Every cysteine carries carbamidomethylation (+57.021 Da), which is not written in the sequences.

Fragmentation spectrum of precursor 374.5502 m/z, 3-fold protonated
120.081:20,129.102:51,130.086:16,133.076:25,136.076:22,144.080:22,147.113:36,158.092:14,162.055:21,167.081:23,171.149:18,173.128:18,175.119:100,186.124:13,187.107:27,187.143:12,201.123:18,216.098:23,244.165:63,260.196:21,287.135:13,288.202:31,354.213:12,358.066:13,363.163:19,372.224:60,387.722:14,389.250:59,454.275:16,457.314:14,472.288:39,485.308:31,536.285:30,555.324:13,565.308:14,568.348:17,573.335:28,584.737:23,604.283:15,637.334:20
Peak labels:
175.119 → y(1) +R
288.202 → y(2) +L
389.250 → y(3) +T
536.285 → y(4) +M(+15.99)
637.334 → y(5) +T
186.124 → b(2) +KG
372.224 → b(4) +SV
485.308 → b(5) +L
158.092 → y(1)-NH3
472.288 → y(4)-CH4SO
573.335 → y(5)-CH4SO
354.213 → b(4)-H2O
568.348 → b(6)-H2O
457.314 → a(5)
Proposed sequence: KGSVLTM(+15.99)TLR
Confidence in the match: 99%
Alternatives: none in contention
PTMs: oxidation on M7; Chemical formula: C47H88N14O15S; Explained intensity: 45%; Protein: Serine protease SPPA, chloroplastic (SPPA, Q9C9C0); Residues: 124-133; Organism: Arabidopsis thaliana; Observed mass: 1120.629 Da; Order not shown by the fragments: K1-G2, S3-V4

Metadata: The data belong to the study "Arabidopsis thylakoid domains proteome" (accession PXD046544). Origin (species): Arabidopsis thaliana. The sample: strain: Col-0; genotype: wild type; material: thylakoid stroma lamellae fraction. The peptides come from proteins digested with trypsin. Setup: Q Exactive, HCD.